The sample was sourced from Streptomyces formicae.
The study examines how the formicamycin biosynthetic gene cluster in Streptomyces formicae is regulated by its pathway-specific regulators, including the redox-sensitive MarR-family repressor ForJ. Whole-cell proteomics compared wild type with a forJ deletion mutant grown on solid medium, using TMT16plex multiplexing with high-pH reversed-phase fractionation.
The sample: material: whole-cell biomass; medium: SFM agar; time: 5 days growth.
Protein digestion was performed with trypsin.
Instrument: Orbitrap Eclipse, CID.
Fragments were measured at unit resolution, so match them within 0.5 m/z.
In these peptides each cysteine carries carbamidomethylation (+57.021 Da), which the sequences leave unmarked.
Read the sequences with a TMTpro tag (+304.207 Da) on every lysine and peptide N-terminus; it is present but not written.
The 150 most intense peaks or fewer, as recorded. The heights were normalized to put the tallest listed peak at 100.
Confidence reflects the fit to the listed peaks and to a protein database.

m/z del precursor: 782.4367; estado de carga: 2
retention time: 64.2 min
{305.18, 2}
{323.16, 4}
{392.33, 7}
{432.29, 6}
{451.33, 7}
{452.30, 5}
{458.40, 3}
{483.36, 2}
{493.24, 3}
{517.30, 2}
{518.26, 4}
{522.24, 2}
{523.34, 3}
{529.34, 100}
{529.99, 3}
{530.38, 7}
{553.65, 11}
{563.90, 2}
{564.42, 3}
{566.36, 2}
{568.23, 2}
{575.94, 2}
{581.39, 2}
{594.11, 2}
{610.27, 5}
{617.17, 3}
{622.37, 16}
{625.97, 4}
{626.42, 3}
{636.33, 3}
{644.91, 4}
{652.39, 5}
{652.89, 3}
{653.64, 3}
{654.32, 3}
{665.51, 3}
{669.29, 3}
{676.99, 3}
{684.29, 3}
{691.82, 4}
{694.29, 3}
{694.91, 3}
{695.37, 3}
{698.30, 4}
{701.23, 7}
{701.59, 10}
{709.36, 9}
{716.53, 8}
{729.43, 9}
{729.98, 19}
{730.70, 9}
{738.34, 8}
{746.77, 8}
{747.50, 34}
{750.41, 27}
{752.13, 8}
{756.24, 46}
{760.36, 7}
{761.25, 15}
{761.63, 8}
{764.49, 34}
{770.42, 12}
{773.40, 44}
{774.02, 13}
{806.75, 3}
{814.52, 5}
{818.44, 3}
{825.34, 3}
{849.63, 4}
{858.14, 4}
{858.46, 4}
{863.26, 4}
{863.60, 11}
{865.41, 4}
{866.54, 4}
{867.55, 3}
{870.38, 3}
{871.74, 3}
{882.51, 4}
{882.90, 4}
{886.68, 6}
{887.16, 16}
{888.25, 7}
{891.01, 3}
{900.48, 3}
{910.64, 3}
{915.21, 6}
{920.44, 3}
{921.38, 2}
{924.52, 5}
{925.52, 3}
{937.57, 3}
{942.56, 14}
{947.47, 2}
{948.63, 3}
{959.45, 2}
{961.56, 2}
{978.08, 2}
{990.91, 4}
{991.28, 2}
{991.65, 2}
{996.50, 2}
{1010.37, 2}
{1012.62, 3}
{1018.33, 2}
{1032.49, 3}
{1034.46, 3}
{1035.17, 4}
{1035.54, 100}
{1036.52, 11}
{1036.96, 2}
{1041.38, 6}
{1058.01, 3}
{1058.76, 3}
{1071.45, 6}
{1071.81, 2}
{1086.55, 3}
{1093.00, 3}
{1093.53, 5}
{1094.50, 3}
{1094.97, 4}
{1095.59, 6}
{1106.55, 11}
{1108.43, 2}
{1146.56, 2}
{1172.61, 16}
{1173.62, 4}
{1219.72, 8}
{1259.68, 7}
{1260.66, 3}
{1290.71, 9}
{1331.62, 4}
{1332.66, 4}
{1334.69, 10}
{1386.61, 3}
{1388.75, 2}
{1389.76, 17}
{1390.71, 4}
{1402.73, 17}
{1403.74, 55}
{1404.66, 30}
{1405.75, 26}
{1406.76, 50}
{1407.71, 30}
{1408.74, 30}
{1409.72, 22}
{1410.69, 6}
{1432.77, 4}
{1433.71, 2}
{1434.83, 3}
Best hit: STEQIGDALAVR
Confidence: 99%
Modified residues: only the fixed ones | Formula: C60[13C]7H115N17[15N]2O23 | Theoretical neutral mass: 1562.8589 Da | Explained intensity: 33% | Protein: 3-isopropylmalate dehydrogenase (leuB, A0A291QGM3) | Organism: Streptomyces formicae | Precursor neutral mass: 1562.859 Da | Residues whose order the peaks leave open: none
Peak labels: {"392.33": "b1", "458.40": "y4", "493.24": "b2", "529.34": "y5", "622.37": "b3", "626.42": "y6-H2O", "701.59": "y7", "750.41": "b4", "773.40": "parent-H2O^2", "814.52": "y8", "863.60": "b5", "920.44": "b6", "921.38": "b6 M+1", "924.52": "y9-H2O", "942.56": "y9", "1035.54": "b7", "1036.52": "b7 M+1", "1106.55": "b8", "1172.61": "y11", "1173.62": "y11 M+1", "1219.72": "b9", "1290.71": "b10", "1389.76": "b11", "1390.71": "b11 M+1"}